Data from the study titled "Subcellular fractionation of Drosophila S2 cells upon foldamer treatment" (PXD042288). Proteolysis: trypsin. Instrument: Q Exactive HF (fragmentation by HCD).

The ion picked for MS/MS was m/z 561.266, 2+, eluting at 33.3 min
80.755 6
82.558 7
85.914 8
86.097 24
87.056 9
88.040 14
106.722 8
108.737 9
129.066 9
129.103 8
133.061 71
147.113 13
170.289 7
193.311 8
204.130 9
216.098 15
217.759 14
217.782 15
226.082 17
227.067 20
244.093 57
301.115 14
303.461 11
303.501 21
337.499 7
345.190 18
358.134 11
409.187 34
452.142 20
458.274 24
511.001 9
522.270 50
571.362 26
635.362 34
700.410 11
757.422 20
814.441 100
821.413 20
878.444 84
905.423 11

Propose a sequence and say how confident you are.
DQGGEILSM[+15.9949]R (prob. 0.99)

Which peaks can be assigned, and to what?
{"y3": 409.19, "y4": 522.27, "y5": 635.36, "y7": 821.41, "y8": 878.44, "b2": 244.09, "b3": 301.12, "b4": 358.13, "y3-CH4SO": 345.19, "y4-CH4SO": 458.27, "y7-CH4SO": 757.42, "y8-CH4SO": 814.44, "b2-H2O": 226.08, "b2-NH3": 227.07, "a1": 88.04, "a2": 216.10, "Imm-L/I": 86.10}

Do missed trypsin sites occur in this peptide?
Zero.

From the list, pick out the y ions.
y3, y4, y5, y7 and y8.

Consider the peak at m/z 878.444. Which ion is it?
m/z 878.444: y8, the last 8 residues (GGEILSMR), charge 1+.

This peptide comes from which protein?
histidine--tRNA ligase (HisRS, Q8IQX8), residues 164 to 173.